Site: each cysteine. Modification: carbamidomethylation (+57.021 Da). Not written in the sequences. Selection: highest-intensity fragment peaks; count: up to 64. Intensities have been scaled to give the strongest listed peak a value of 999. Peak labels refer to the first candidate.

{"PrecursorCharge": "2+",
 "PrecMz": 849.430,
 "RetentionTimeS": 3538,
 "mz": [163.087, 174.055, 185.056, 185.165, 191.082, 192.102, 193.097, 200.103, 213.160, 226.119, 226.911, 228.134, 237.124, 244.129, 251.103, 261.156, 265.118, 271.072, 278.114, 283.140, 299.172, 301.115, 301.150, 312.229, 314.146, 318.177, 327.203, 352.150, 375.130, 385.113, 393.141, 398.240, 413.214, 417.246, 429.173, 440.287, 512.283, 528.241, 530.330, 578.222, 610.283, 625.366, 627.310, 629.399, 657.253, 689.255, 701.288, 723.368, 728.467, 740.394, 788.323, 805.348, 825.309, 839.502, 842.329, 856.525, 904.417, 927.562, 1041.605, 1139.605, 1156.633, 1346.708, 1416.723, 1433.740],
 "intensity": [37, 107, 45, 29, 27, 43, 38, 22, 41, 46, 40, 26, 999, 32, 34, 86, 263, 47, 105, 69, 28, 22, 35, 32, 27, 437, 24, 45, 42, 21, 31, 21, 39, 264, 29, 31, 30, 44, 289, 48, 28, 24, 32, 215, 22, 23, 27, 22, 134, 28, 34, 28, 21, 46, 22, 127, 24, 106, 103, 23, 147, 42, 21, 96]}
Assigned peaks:
  261.156 y2+ +NK
  318.177 y3+ +G
  417.246 y4+ +V
  530.330 y5+ +L
  629.399 y6+ +V
  728.467 y7+ +V
  856.525 y8+ +Q
  927.562 y9+ +A
  1041.605 y10+ +N
  1156.633 y11+ +D
  1346.708 y12+ +W[+3.9949]
  1433.740 y13+ +S
  265.118 b2+ +TY
  352.150 b3+ +S
  657.253 b5+ +W[+3.9949]D
  842.329 b7+ +NA
  244.129 y2-NH3+
  301.150 y3-NH3+
  839.502 y8-NH3+
  1139.605 y11-NH3+
  1416.723 y13-NH3+
  825.309 b7-NH3+
  237.124 a2+
  185.165 int VL-CO
  200.103 int AQ
  213.160 int VL
  228.134 int QV
  251.103 int YS
  278.114 int SW[+3.9949]
  299.172 int AQV
  301.115 int DNA
  312.229 int VVL
  314.146 int NAQ
  327.203 int QVV
  375.130 int SW[+3.9949]D-H2O
  393.141 int SW[+3.9949]D
  398.240 int AQVV
  413.214 int NAQV
  429.173 int DNAQ
  440.287 int QVVL
Leading candidate: TYSW[+3.9949]DNAQVVLVGNK - 0.90
Formula: C75H116N20O25 | Calculated monoisotopic mass: 1696.8420 Da | Precursor neutral mass: 1696.845 Da

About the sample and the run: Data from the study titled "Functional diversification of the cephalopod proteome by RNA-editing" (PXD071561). Species: Doryteuthis pealeii. The study examines how extensive ADAR-mediated RNA editing in the squid Doryteuthis pealeii diversifies its proteome. Recoded peptides were measured by quantitative proteomics, together with acetylation, ADP-ribosylation and ubiquitin enrichments and matching abundance runs, to assess effects on protein stability, localization, modifications and activity. The peptides come from proteins digested with trypsin. Fragmentation: HCD; instrument: Orbitrap Exploris 480.